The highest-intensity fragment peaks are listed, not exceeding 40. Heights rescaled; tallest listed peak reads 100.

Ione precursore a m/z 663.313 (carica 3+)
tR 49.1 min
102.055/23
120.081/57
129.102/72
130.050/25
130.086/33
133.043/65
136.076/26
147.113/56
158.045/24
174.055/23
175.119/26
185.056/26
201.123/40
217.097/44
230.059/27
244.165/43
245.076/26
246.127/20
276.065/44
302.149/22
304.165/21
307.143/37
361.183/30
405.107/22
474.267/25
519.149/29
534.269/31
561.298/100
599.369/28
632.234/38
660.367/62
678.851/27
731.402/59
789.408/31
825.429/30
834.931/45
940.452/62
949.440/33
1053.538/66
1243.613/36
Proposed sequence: C[Carbamidomethyl]DENILW[Trp->Kynurenin]LDYKNIC[Carbamidomethyl]K, probability 90%
Mods: carbamidomethylation on C1, oxidation to kynurenine on W7 and carbamidomethylation on C14
Elemental formula: C86H134N22O28S2
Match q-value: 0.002
Protein: Pyruvate kinase PKM (PKM, P14618)
Residues: 152-166
Measured neutral mass: 1986.917 Da
Stretches of unproven order: C1-D2, Y10-K11, N12-I13
Matched peaks: 102.06 Imm-E, 129.10 y1-H2O, 130.09 y1-NH3, 133.04 a1, 136.08 Imm-Y, 147.11 y1, 276.07 b2, 307.14 y2, 405.11 b3, 519.15 b4, 534.27 y4, 632.23 b5, 678.85 y10^2+, 825.43 y6, 940.45 y7, 1053.54 y8, 1243.61 y9

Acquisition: The sample material stems from Homo sapiens. Sample details: material: right atrium biopsy; clinical group: mitral valve regurgitation; fraction: 11. Digestion: trypsin. Data were collected with HCD fragmentation on Q Exactive.